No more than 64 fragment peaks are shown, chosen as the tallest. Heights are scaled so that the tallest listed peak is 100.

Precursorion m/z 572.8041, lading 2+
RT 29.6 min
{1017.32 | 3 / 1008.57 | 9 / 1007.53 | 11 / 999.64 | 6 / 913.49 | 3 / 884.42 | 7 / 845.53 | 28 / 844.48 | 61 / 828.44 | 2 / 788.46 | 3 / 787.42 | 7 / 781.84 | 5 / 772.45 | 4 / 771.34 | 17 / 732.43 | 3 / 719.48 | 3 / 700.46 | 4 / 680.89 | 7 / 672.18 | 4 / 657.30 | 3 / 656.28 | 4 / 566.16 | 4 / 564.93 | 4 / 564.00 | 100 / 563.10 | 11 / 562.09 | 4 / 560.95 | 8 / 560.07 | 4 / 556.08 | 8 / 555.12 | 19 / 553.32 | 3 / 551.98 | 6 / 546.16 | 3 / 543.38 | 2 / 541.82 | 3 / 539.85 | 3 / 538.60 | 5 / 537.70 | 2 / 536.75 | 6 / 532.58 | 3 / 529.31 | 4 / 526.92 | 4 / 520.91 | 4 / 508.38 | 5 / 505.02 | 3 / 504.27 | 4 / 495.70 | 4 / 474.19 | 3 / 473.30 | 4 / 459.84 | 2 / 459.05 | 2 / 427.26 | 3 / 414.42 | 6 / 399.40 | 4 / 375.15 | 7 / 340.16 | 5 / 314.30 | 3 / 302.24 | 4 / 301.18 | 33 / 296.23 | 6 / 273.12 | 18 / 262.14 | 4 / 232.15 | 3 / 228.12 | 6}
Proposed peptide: HYGSGGLLQGR
Posterior probability: 99%
PTMs: none | Monoisotopic mass: 1143.5785 Da | Precursor mass error: +13.2 ppm | Intensity explained: 54% | Cleavages seen: 6 of 10 | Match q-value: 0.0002 | Measured neutral mass: 1143.594 Da | Residues the ladder does not order: G5-L7, L8-Q9, G10-R11
Assignments: 232.15 = y2; 273.12 = a2; 301.18 = b2; 340.16 = b3-H2O; 427.26 = b4-H2O; 473.30 = y4; 564.00 = precursor-H2O^2; 672.18 = b7; 700.46 = y7; 787.42 = y8; 788.46 = y8 13C; 844.48 = y9; 845.53 = y9 13C; 913.49 = b9; 1007.53 = y10

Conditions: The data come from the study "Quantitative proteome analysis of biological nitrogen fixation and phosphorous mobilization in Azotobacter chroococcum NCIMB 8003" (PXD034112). Digestion enzyme: trypsin. Instrument and fragmentation method: Orbitrap Fusion, CID. Fragments were measured at unit resolution, so match them within 0.5 m/z.